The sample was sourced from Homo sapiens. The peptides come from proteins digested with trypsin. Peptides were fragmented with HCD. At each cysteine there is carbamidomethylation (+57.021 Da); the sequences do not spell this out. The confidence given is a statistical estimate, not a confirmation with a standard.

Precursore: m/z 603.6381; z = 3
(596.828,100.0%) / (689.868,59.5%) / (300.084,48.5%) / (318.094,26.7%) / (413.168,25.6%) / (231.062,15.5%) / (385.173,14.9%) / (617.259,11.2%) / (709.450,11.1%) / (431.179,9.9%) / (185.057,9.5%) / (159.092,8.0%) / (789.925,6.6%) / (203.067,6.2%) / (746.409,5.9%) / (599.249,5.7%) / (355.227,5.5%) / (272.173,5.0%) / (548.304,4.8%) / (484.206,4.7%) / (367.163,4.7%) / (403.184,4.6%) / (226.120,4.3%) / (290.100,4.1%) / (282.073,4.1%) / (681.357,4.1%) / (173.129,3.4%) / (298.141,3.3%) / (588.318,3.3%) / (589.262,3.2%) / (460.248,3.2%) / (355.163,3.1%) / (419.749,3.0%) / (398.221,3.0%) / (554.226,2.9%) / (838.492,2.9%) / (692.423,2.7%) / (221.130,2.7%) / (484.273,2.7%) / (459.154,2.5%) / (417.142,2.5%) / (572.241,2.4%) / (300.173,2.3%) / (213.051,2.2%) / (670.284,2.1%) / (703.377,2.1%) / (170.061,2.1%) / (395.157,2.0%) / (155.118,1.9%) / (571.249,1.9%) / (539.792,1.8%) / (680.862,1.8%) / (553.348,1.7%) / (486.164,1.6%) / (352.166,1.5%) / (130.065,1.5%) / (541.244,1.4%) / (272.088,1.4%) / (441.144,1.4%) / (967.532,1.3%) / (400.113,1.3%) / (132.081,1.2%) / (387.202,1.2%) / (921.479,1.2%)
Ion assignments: 272.17 [y2 +PR]; 709.45 [y6]; 355.23 [y6^2]; 838.49 [y7 +E]; 419.75 [y7^2]; 967.53 [y8 +E]; 484.27 [y8^2]; 548.30 [y9^2 +Q]; 596.83 [y10^2 +P]; 689.87 [y11^2 +W]; 746.41 [y12^2 +I]; 789.93 [y13^2 +S]; 231.06 [b2 +DD]; 318.09 [b3 +S]; 431.18 [b4 +I]; 617.26 [b5 +W]; 692.42 [y6-NH3]; 539.79 [y9-NH3^2]; 588.32 [y10-NH3^2]; 680.86 [y11-H2O^2]; 681.36 [y11-NH3^2]; 213.05 [b2-H2O]; 300.08 [b3-H2O]; 413.17 [b4-H2O]; 599.25 [b5-H2O]; 203.07 [a2]; 290.10 [a3]; 403.18 [a4]; 589.26 [a5]; 226.12 [PQ internal]; 298.14 [EPA internal]; 300.17 [IW internal]; 355.16 [PQE internal]; 387.20 [SIW internal]; 484.21 [PQEE internal]; 541.24 [WPQE internal]; 159.09 [immonium W]
First choice: DDSIWPQEEPAIRPR, 0.99
Modified residues: none
Calculated monoisotopic mass: 1807.8853 Da
Mass error: +4.0 ppm
Explained intensity: 84%
Bond coverage: 9 of 14
Stretches of unproven order: P10-R13, P14-R15